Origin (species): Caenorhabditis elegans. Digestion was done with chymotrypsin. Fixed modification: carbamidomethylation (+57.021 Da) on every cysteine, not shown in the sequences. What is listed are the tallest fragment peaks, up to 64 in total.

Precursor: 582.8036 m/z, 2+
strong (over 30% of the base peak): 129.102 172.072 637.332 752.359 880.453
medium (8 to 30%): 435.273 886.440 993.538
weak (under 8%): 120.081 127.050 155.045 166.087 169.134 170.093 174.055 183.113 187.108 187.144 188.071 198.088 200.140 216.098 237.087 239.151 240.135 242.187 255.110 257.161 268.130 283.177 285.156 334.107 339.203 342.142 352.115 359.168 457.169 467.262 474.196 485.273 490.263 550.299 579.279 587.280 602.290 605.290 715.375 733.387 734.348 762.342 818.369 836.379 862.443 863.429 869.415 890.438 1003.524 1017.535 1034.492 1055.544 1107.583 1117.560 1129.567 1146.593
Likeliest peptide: GNLKDSDRIF
Confidence in the match: confident, 99%
Formula: C50H81N15O17
Precursor mass error: -0.7 ppm
Intensity explained: 69%
Source protein: NADH dehydrogenase [ubiquinone] flavoprotein 1, mitochondrial (nuo-1, Q17880)
Residues: 44-53
Peak assignments:
  120.081 F immonium
  155.045 b_2-17
  166.087 y_1
  172.072 b_2
  242.187 int(LK)
  257.161 a_3
  268.130 b_3-17
  285.156 b_3
  359.168 int(SDR)
  435.273 y_3
  474.196 int(DSDR)
  550.299 y_4
  637.332 y_5
  734.348 y_6-18
  752.359 y_6
  862.443 y_7-18
  863.429 y_7-17
  869.415 b_8-17
  880.453 y_7
  886.440 b_8
  993.538 y_8
  1107.583 y_9